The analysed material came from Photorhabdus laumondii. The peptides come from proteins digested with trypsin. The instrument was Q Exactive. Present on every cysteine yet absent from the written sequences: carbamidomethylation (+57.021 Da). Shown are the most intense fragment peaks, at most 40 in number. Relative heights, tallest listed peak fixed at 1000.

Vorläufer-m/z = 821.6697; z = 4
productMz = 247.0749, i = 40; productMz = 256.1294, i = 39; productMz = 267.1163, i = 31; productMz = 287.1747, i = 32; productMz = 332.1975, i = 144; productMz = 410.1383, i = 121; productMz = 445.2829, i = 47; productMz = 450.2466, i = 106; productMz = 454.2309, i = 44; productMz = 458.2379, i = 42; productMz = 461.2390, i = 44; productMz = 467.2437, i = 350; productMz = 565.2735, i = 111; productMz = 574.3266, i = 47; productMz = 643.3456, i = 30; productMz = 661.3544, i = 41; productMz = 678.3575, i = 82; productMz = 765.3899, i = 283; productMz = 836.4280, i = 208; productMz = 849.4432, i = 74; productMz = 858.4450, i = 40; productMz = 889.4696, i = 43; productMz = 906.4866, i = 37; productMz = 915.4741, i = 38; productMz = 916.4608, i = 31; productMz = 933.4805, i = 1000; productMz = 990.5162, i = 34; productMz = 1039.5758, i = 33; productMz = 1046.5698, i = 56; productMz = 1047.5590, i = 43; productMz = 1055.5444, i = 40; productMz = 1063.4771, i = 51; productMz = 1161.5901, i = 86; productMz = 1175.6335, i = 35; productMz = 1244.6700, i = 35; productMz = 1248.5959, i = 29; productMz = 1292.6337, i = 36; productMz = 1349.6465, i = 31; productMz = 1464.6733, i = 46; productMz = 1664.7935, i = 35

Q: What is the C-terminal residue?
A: Arginine (R)

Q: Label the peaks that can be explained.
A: 450.2466 y3 +QFR | 565.2735 y4 +D | 678.3575 y5 +I | 765.3899 y6 +S | 836.4280 y7 +A | 933.4805 y8 +P | 467.2437 y8²⁺ | 1046.5698 y9 +L | 1161.5901 y10 +D | 1292.6337 y11 +M | 332.1975 b3 +FAI | 445.2829 b4 +L | 574.3266 b5 +E | 661.3544 b6 +S | 889.4696 b8 +LD | 990.5162 b9 +T | 1175.6335 b11 +GK | 858.4450 b16²⁺ | 915.4741 y8-H2O | 916.4608 y8-NH3 | 458.2379 y8-H2O²⁺ | 643.3456 b6-H2O | 849.4432 b16-H2O²⁺ | 247.0749 internal MD | 256.1294 internal PAS | 287.1747 internal TGK | 410.1383 internal YMD | 454.2309 internal PLNE | 1047.5590 y9 M+1

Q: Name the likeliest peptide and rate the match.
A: FAILESLDTGKPLNESLYMDLPASIDQFR
Est. probability: 0.99

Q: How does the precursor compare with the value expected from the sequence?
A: Since the calculated m/z is 821.6693, the error works out to +0.4 ppm.

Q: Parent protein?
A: Aldehyde dehydrogenase family protein (GPY51_05675, A0A6L9JKY3), residues 96 to 124.